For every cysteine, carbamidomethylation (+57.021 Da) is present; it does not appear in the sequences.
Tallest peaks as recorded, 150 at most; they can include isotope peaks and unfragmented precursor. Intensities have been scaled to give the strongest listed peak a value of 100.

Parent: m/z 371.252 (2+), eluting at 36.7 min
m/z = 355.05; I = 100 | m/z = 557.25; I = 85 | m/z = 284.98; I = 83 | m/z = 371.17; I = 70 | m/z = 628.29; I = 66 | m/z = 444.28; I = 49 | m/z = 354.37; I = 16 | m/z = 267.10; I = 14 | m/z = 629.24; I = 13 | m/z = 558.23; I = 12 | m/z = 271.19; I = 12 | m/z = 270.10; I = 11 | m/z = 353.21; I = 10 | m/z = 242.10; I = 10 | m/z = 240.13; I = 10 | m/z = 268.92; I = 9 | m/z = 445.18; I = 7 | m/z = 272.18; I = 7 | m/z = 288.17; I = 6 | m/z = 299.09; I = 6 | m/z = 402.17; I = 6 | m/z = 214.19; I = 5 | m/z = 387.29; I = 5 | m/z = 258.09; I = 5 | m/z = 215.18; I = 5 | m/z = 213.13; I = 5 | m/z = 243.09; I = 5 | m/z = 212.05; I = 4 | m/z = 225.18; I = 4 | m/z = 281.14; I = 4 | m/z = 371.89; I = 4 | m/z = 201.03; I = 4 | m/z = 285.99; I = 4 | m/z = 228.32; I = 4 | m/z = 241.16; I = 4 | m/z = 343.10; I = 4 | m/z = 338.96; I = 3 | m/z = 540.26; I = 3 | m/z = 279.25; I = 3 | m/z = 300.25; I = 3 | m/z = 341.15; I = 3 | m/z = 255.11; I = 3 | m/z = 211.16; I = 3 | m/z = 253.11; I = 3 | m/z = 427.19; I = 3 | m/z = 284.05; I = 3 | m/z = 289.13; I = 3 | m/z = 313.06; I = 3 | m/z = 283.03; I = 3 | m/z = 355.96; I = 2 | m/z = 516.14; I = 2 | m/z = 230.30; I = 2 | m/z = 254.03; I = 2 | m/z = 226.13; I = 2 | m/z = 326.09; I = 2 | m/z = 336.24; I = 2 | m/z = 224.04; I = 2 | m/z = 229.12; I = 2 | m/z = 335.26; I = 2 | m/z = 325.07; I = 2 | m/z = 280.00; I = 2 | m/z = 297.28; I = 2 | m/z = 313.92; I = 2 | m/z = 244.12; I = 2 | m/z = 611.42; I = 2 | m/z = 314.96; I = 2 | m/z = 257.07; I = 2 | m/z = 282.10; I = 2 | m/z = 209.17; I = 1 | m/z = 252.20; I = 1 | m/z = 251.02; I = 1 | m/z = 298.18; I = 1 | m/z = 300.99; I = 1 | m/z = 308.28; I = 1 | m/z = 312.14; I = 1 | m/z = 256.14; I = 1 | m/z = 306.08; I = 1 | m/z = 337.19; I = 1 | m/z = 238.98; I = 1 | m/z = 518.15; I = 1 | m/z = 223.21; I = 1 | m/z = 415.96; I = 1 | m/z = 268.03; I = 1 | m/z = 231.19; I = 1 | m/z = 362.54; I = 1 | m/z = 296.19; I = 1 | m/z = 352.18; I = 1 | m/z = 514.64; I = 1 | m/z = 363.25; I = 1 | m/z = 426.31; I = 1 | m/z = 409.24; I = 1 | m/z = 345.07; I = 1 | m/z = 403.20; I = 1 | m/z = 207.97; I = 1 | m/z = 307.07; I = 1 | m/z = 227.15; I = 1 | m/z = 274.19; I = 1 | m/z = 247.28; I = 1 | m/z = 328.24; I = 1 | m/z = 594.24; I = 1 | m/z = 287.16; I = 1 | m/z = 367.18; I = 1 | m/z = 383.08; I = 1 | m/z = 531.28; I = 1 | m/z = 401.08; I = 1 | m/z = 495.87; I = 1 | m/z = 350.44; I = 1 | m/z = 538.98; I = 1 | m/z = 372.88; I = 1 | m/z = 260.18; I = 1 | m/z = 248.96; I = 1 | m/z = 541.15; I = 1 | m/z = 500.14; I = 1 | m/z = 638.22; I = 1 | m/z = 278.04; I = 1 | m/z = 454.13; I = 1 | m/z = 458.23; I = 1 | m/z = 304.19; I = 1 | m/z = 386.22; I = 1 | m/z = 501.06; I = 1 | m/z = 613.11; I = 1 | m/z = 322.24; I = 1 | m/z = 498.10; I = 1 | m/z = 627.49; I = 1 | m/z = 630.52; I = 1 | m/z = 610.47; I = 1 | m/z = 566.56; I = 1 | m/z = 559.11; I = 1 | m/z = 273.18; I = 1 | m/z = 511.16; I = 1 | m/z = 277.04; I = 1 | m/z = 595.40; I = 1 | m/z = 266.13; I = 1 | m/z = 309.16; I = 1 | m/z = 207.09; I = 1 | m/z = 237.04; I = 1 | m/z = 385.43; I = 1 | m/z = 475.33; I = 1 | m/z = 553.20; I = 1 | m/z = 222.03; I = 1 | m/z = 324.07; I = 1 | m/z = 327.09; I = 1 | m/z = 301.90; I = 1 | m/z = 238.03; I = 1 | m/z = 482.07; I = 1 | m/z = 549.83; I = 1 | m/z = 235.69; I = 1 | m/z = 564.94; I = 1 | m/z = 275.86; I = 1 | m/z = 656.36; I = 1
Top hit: IALGVIR (fairly high)
Modified residues: none
Chemical formula: C34H64N10O8
Theoretical neutral mass: 740.4909 Da
Share of listed intensity explained: 45%
Backbone bonds with an ion: 5 of 6
Order not shown by the fragments: I6-R7
Annotation: 288.17 y2, 387.29 y3, 444.28 y4, 557.25 y5, 628.29 y6, 355.05 b4, 271.19 y2-NH3, 270.10 a3 or y2-H2O, 355.96 b4 isotope, 445.18 y4 isotope, 558.23 y5 isotope, 629.24 y6 isotope

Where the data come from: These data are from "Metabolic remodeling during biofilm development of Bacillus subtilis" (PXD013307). Sample organism: Bacillus subtilis subsp. subtilis NCIB 3610 = ATCC 6051 = DSM 10. Sample details: strain: NCIB 3610; material: pellicle biofilm cells; time: 32 h. Proteins were digested with trypsin. Frag. method: HCD. Fragments were measured at unit resolution, so match them within 0.5 m/z.